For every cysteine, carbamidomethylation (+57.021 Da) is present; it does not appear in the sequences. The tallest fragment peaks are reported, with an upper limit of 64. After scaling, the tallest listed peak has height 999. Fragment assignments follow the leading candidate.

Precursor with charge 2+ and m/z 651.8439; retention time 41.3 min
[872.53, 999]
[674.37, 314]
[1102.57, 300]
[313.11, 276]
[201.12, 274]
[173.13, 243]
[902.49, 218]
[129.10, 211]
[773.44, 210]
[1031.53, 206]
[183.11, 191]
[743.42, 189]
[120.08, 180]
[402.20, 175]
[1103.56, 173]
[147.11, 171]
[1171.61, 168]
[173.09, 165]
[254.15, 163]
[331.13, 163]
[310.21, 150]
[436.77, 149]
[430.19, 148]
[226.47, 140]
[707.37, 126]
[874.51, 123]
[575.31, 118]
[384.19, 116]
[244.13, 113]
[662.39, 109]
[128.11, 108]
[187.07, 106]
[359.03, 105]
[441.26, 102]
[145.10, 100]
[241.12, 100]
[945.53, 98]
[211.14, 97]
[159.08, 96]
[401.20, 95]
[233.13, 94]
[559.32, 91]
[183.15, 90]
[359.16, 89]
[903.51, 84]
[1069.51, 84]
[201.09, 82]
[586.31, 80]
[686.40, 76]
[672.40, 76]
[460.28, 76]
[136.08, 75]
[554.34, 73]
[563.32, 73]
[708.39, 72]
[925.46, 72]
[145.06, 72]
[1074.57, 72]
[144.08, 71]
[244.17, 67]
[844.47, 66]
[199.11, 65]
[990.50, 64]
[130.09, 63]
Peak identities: y6 = 674.37; y10 = 1102.57; b2 = 201.12; a2 = 173.13; y8 = 902.49; y1-H2O = 129.10; y7 = 773.44; y9 = 1031.53; b2-H2O = 183.11; y1 = 147.11; b3-H2O = 254.15; y5 = 575.31; b4 = 401.20; y4 = 460.28; a3 = 244.17; y1-NH3 = 130.09
Proposed sequence: VTAEEVVDDVVK (firm)
Elemental formula: C56H95N13O22 | Order not fixed by the main ion series: V1-T2, D9-V11

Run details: Recorded for this sample: organism: Mycobacterium smegmatis; material: cell lysate immunoprecipitate; treatment: anti-FLAG pull-down; time: 12 h growth. The digest was prepared with trypsin. MS/MS on orbitrap, fragmentation by HCD.